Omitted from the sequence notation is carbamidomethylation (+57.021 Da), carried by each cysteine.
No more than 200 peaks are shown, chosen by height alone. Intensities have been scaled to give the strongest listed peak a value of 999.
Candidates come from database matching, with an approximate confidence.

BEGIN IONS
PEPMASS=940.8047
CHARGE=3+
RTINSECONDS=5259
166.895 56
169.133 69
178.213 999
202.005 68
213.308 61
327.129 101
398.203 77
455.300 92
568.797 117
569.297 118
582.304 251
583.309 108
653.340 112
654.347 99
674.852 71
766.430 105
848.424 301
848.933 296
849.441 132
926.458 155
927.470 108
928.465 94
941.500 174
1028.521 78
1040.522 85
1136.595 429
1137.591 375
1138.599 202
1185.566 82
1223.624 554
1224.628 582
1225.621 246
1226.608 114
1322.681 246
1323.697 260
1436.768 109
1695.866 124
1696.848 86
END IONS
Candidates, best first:
* DGGPVTSQESGQK(+114.04)LVSPLCLAPYFR (0.90)
PTMs: a diglycine remnant of ubiquitin on K13 | Precursor error: +0.4 ppm | Matched intensity: 52% | Bond coverage: 8 of 24 | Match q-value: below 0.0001 | Source protein: Fanconi anemia group D2 protein (FANCD2, Q9BXW9) | Residues: 711-735 | Neutral mass: 2819.392 Da | Order taken from the database: D1-P4, V5-L14, P17-L18, P22-R25
Matched peaks: y4 582.30 | y5 653.34 | y6 766.43 | y7 926.46 | y9 1136.60 | y9^2 568.80 | y10 1223.62 | y11 1322.68 | b4 327.13 | int(K(+114.04)LV) 455.30 | y9^2+i 569.30 | y4+i 583.31 | y9+i 1137.59 | y9+2i 1138.60 | y10+i 1224.63 | y10+2i 1225.62

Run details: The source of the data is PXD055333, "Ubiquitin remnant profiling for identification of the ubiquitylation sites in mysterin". The sample is from Homo sapiens. Recorded for this sample: strain: HEK293T; material: cells; genotype: mysterin wild type overexpression; extract: K-ε-GG ubiquitin remnant peptide enrichment. Proteins were proteolysed with trypsin. Data were collected with HCD fragmentation on Orbitrap Fusion Lumos.